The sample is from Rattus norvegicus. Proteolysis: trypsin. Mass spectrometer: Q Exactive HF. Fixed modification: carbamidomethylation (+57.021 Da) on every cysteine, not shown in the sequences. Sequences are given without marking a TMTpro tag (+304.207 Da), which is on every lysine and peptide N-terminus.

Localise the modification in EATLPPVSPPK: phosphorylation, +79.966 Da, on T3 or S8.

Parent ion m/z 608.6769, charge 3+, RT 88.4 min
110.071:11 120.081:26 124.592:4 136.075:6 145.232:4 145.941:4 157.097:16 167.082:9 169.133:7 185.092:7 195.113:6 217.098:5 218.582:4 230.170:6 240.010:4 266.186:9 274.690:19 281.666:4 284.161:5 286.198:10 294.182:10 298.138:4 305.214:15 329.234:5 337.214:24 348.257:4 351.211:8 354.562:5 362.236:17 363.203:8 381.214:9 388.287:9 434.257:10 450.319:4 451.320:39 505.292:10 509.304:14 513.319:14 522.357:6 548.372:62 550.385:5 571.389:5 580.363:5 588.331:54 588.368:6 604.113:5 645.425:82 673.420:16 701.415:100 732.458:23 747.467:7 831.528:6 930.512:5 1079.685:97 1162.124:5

Agreement with y(7)^2+ at 513.319, y(4) at 732.458 and y(5) at 831.528 is found for T3 but not for S8. It sits on T3: EAT[Phospho]LPPVSPPK.

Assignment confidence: 0.99
Matched peaks:
* 451.320 = y(1)
* 548.372 = y(2)
* 274.690 = y(2)^2+
* 645.425 = y(3)
* 732.458 = y(4)
* 831.528 = y(5)
* 513.319 = y(7)^2+
* 434.257 = b(1)
* 505.292 = b(2)
* 588.331 = b(3)-98
* 701.415 = b(4)-98
* 157.097 = int SP-28
* 167.082 = int SP-18
* 185.092 = int SP
* 195.113 = int PP
* 284.161 = int PVS
* 294.182 = int PPV
* 381.214 = int PPVS
* 305.214 = whole tag